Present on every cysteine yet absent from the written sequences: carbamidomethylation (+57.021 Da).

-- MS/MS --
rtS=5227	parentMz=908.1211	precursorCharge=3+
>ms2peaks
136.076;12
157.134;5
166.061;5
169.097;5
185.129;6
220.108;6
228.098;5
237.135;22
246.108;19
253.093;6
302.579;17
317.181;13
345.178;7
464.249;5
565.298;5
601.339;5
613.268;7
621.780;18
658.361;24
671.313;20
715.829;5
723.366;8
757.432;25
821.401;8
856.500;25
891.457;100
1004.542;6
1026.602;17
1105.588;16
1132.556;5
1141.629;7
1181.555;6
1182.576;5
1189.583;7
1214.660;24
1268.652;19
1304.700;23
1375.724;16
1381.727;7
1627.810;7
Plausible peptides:
1) VHWKDDGFQEVLYTIPATGTGPYK (confidence 90%)
Formula: C127H184N30O37
Theoretical neutral mass: 2721.3439 Da
Precursor mass error: -0.9 ppm
Matched intensity: 45%
Protein match: Uncharacterized protein (KK1_018367, A0A151T9S7)
Protein's organism: Cajanus cajan
Measured neutral mass: 2721.341 Da
Ion assignments: y9 891.457, b2 237.135, b11 2+ 671.313, y12 1268.652, b10 2+ 621.780, y11 1105.588, Y immonium 136.076, y7 723.366, y13 1381.727, b10-NH3 2+ 613.268, y10 1004.542, y4 464.249, int(PA) 169.097, y5 565.298

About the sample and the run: Derived from Cajanus cajan. Recorded for this sample: material: leaf. The enzyme used for digestion was trypsin. The data come from Q Exactive HF.